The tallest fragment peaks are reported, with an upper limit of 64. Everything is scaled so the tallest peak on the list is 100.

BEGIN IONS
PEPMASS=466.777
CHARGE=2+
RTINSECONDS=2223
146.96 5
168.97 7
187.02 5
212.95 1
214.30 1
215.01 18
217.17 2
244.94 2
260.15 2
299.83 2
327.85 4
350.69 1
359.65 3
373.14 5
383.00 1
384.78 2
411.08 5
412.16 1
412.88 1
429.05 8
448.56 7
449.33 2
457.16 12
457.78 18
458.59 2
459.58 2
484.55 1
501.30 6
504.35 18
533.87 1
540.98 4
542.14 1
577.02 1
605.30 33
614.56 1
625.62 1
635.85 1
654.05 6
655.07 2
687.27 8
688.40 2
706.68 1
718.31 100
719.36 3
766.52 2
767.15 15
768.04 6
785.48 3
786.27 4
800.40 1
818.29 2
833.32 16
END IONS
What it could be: {"VDITPFLK": "very strong"}
Modifications: none
Monoisotopic mass: 931.5379 Da
Explained intensity: 66%
Backbone bonds with an ion: 5 of 7
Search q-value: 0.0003
Precursor neutral mass: 931.539 Da
Fragment assignments: y6 at 718.31; y5 at 605.30; y4 at 504.35; precursor-H2O^2+ at 457.78; b2 at 215.01; y7 at 833.32; b4 at 429.05; y1 at 146.96; a2 at 187.02; b4-H2O at 411.08; b7 at 786.27; y6^2+ at 359.65; y6 isotope at 719.36; b4-H2O isotope at 412.16

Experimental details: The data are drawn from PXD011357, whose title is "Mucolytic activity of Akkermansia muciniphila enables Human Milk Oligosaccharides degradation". Biological source: Akkermansia muciniphila ATCC BAA-835. Sample details: strain: Muc T (ATCC BAA-835); material: cells; genotype: wild type; medium: basal medium with 0.5% purified mucin; time: 15 h. Digestion protease: trypsin. MS instrument: LTQ Orbitrap | fragmentation: CID. Fragments were measured at unit resolution, so match them within 0.5 m/z.